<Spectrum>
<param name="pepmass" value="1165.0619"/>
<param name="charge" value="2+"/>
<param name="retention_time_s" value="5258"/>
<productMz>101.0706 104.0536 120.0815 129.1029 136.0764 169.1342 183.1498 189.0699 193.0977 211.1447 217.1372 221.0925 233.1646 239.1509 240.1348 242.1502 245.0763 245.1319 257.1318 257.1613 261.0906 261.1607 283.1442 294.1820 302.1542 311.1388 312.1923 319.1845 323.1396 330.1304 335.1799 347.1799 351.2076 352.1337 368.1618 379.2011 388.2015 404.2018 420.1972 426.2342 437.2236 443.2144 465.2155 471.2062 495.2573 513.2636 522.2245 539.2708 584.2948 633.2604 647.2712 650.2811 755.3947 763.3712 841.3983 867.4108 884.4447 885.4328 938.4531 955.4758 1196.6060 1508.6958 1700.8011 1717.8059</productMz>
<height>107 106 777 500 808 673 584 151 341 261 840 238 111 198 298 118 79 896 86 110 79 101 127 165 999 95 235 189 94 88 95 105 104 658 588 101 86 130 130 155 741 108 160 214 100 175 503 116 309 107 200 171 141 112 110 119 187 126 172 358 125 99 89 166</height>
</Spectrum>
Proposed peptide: LMGYFPITNSLEEALQKMED 0.90
Chemical formula: C103H161N23O34S2 | Precursor error: +3.2 ppm | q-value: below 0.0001 | Protein match: Anti-sigma factor antagonist (FUT82_07460, A0A0B7H111)
Peak annotations: 101.07: imm. Q, 104.05: imm. M, 120.08: imm. F, 136.08: imm. Y, 217.14: a2, 245.08: y2-H2O, 245.13: b2, 294.18: PIT-H2O internal, 302.15: b3, 312.19: PIT internal, 330.13: EEA internal, 352.13: MGY internal, 368.16: GYF internal, 388.20: QKM internal, 426.23: PITN internal, 437.22: a4, 443.21: LEEA internal, 465.22: b4, 513.26: PITNS internal, 522.22: y4, 633.26: y5-NH3, 650.28: y5, 763.37: y6, 1700.80: y15-NH3, 1717.81: y15

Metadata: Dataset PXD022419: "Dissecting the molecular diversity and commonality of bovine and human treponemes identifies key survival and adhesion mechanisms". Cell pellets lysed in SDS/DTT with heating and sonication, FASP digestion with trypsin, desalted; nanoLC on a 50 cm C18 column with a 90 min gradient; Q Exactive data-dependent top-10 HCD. Sample details: material: cell pellet. Protease for the digest: trypsin. Analysis was carried out on Q Exactive.